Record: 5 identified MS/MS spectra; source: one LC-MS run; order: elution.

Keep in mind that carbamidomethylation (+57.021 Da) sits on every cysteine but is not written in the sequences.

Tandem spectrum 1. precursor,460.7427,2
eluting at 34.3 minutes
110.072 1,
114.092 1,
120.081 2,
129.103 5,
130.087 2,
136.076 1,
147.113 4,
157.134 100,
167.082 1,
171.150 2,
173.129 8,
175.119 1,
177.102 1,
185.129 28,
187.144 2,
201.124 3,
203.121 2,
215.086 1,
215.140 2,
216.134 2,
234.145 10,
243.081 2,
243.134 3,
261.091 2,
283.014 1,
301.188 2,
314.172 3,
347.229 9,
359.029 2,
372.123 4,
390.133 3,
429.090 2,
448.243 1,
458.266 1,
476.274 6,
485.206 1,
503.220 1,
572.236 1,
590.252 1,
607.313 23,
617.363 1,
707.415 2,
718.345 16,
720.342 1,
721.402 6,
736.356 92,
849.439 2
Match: AIEMELSK
Conf.: high, 99%
Precursor error: +2.6 ppm
Explained intensity: 90%
Cleavages seen: 7 of 7
Fragment assignments: 129.103 y1-18 | 130.087 y1-17 | 147.113 y1 | 157.134 a2 | 173.129 internal-LS-28 | 185.129 b2 | 201.124 internal-LS | 215.140 internal-IE-28 | 216.134 y2-18 | 234.145 y2 | 243.081 internal-EM-18 | 243.134 internal-IE | 261.091 internal-EM | 314.172 b3 | 347.229 y3 | 372.123 internal-EME-18 | 390.133 internal-EME | 458.266 y4-18 | 476.274 y4 | 503.220 internal-IEME | 607.313 y5 | 718.345 y6-18 | 736.356 y6 | 849.439 y7

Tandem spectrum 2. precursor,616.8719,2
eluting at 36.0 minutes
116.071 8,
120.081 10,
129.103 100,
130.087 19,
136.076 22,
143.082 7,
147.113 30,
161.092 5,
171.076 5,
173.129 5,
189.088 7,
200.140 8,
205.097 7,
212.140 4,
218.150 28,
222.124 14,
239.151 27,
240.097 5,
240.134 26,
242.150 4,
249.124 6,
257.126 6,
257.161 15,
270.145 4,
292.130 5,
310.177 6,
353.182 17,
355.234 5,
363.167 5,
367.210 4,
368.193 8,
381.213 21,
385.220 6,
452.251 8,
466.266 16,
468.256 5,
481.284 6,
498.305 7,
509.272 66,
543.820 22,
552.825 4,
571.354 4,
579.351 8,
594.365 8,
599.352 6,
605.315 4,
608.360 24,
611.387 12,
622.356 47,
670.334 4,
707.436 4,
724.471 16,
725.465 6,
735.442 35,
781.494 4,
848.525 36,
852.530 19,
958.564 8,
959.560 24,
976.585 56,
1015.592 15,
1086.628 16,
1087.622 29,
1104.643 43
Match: KQQLLIGAYAK
Conf.: high, 99%
Precursor error: +0.3 ppm
Explained intensity: 82%
Cleavages seen: 10 of 10
Fragment assignments: 129.103 y1-18 | 130.087 y1-17 | 136.076 Y immonium | 147.113 y1 | 200.140 y2-18 | 218.150 y2 | 239.151 b2-18 | 240.134 b2-17 | 242.150 internal-QL | 257.126 internal-QQ | 257.161 b2 | 292.130 internal-GAY | 355.234 internal-QLL | 363.167 internal-GAYA | 367.210 b3-18 | 368.193 b3-17 | 381.213 y3 | 385.220 b3 | 452.251 y4 | 498.305 b4 | 509.272 y5 | 543.820 b10^2+ | 552.825 y10^2+ | 594.365 b5-17 | 608.360 precursor-17^2+ | 611.387 b5 | 622.356 y6 | 724.471 b6 | 735.442 y7 | 781.494 b7 | 848.525 y8 | 852.530 b8 | 959.560 y9-17 | 976.585 y9 | 1015.592 b9 | 1086.628 b10 | 1087.622 y10-17 | 1104.643 y10

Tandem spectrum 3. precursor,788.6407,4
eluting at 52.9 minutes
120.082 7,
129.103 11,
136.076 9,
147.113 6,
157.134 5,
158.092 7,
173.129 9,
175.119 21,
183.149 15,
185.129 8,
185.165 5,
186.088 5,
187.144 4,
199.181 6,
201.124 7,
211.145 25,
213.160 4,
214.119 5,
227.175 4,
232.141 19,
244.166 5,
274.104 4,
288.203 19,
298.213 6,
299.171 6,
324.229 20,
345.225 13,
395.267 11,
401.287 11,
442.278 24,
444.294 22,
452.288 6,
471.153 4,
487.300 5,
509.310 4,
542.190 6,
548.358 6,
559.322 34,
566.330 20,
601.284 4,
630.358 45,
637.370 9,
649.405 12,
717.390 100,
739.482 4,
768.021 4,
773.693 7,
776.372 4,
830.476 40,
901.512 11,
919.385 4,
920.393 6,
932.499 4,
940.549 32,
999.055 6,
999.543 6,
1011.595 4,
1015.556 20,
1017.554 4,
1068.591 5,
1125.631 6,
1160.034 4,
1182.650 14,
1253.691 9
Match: [Acetyl]-EEDLKRTMMACGGSIQTSVNALSADVLGR
Conf.: fairly high, 90%
Precursor error: +7.3 ppm
Explained intensity: 51%
Cleavages seen: 10 of 28
Fragment assignments: 157.134 internal-AL-28 | 158.092 y1-17 | 173.129 internal-SI-28 | 175.119 y1 | 185.129 internal-AL | 185.165 internal-VL-28 | 186.088 internal-NA | 201.124 internal-SI | 213.160 internal-VL | 214.119 internal-VN | 232.141 y2 | 274.104 internal-SAD | 299.171 internal-NAL | 345.225 y3 | 444.294 y4 | 559.322 y5 | 630.358 y6 | 717.390 y7 | 830.476 y8 | 901.512 y9 | 1015.556 y10

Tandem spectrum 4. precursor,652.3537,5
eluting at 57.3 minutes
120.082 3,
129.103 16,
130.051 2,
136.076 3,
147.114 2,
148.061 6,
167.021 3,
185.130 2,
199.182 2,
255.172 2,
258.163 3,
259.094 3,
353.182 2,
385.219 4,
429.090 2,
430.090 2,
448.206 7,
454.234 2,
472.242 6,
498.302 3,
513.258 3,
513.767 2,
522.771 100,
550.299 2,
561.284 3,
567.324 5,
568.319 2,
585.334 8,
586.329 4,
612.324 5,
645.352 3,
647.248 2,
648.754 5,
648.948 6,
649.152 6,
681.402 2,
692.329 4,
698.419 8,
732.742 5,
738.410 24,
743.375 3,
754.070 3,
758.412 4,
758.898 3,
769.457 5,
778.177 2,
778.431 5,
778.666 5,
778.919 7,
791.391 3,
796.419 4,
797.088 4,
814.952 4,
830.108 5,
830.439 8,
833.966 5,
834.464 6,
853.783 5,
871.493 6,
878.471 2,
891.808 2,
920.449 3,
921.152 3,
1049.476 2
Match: KQQISLATQMVRMILKIDDIRKPGESEE at M+1
Conf.: fairly high, 90%
Explained intensity: 62%
Cleavages seen: 12 of 27
Fragment assignments: 130.051 y1-18 | 148.061 y1 | 185.130 internal-LA | 259.094 y2-18 | 385.219 b3 | 472.242 internal-KIDD | 498.302 b4 | 513.767 y9-18^2+ | 522.771 y9^2+ | 567.324 b5-18 | 585.334 b5 | 647.248 y6 | 648.754 precursor-17^5+ | 648.948 precursor-17^5+ isotope | 649.152 precursor-17^5+ 2nd isotope | 698.419 b6 | 738.410 b19^3+ | 758.412 b13^2+ | 769.457 b7 | 796.419 y20^3+ | 814.952 b14^2+ | 830.108 y21^3+ | 830.439 y21^3+ isotope | 853.783 y22^3+ | 871.493 b15^2+

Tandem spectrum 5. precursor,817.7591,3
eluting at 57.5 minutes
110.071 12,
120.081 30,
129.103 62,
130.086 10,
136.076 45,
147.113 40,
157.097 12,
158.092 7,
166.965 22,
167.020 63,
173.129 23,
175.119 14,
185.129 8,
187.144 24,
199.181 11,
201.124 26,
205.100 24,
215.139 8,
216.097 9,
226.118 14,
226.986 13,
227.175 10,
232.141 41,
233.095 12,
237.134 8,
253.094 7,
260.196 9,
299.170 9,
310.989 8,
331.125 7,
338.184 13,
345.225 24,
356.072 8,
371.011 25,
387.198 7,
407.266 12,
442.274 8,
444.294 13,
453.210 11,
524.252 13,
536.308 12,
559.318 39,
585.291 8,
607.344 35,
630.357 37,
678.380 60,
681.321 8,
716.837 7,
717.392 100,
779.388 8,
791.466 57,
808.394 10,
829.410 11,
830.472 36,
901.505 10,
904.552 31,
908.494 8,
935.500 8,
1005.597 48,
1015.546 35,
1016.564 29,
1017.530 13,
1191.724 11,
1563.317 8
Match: AKSQDAEVGDGTTSVTLLAAEFLK
Conf.: fairly high, 90%
Precursor error: +0.6 ppm
Explained intensity: 39%
Cleavages seen: 10 of 23
Fragment assignments: 120.081 F immonium | 129.103 y1-18 | 130.086 y1-17 | 147.113 y1 | 260.196 y2 | 331.125 internal-SQD | 407.266 y3 | 536.308 y4 | 607.344 y5 | 678.380 y6 | 717.392 y14-17^2+ | 791.466 y7 | 829.410 b8 | 904.552 y8 | 1005.597 y9

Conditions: Sample source (organism): Homo sapiens. These are HCD spectra.